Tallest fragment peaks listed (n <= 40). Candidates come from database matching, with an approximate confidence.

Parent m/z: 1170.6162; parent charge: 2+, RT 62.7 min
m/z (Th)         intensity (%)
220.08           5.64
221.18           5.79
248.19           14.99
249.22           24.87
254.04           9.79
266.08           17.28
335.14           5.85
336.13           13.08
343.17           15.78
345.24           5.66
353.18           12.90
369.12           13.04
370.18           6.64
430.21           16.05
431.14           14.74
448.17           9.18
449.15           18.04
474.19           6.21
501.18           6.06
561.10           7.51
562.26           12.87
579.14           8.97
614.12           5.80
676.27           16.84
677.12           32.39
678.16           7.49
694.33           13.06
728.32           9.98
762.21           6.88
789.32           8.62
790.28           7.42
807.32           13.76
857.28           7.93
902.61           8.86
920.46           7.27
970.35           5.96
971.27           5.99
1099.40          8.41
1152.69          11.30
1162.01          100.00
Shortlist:
#1 QHSLLDIISAYEIENLASPAR - confident, 99%
Precursor mass error: +2.4 ppm; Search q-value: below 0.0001; Observed mass: 2339.218 Da; Order taken from the database: Q1-H2, S9-Y11, N15-L16, P19-R21
Fragment annotation:
- b2-H2O, 248.19
- b2, 266.08
- b3-H2O, 335.14
- b3-NH3, 336.13
- y3, 343.17
- b3, 353.18
- y4, 430.21
- b4-H2O, 448.17
- b4-NH3, 449.15
- y5, 501.18
- b5-NH3, 562.26
- b5, 579.14
- b6-H2O, 676.27
- b6-NH3 or b12-H2O++, 677.12
- b6, 694.33
- y7, 728.32
- b7-H2O, 789.32
- b7, 807.32
- y8, 857.28
- b8, 920.46
- y9, 970.35
- y10, 1099.40
- precursor-H2O++, 1162.01

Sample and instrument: Derived from Bacillus subtilis subsp. subtilis NCIB 3610 = ATCC 6051 = DSM 10. The proteins underwent trypsin digestion. Fragmentation was done with HCD. Fragments were measured at unit resolution, so match them within 0.5 m/z.